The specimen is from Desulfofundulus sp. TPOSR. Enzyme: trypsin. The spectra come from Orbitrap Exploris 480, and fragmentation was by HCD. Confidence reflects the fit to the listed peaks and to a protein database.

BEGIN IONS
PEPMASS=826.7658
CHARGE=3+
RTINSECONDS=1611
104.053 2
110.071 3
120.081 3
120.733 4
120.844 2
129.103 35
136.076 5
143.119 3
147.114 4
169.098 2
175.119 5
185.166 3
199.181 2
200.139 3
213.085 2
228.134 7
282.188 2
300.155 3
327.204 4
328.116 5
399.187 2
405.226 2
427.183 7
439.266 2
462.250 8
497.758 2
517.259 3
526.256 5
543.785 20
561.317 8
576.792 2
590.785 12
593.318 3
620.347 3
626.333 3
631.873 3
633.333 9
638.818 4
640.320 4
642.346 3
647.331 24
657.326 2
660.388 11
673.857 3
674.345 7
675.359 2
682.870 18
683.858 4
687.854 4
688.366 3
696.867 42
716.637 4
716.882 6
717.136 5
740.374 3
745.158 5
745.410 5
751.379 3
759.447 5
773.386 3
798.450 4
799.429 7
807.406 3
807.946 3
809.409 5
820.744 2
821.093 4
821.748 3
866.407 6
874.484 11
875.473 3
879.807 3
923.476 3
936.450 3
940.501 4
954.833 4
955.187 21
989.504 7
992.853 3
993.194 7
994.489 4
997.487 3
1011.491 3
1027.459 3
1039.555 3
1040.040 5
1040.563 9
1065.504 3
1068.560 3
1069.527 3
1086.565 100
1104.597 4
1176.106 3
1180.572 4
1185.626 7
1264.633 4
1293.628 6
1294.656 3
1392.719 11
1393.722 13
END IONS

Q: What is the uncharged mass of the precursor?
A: 2477.276 Da. Working: subtract the proton mass 1.00728 from the m/z, then multiply by 3.

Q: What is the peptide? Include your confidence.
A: KAKEYMDKGELVPDDVVVGMVR (confidence 0.99)

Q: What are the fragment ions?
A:
175.119,y1
405.226,y3
462.250,y4
561.317,y5
660.388,y6
759.447,y7
874.484,y8
989.504,y9
1086.565,y10
543.785,y10 2+
1185.626,y11
593.318,y11 2+
1011.491,y18 2+
200.139,b2
620.347,b5
751.379,b6
866.407,b7
994.489,b8
497.758,b8 2+
526.256,b9 2+
1180.572,b10
590.785,b10 2+
1293.628,b11
647.331,b11 2+
1392.719,b12
696.867,b12 2+
1068.560,y10-H2O
1069.527,y10-NH3
439.266,b4-H2O
517.259,b9-H2O 2+
638.818,b11-NH3 2+
687.854,b12-H2O 2+
820.744,prec-H2O 3+
821.093,prec-NH3 3+
213.085,internal PD
300.155,internal GEL
328.116,internal PDD
427.183,internal VPDD
104.053,Imm-M
136.076,Imm-Y
1393.722,b12 M+1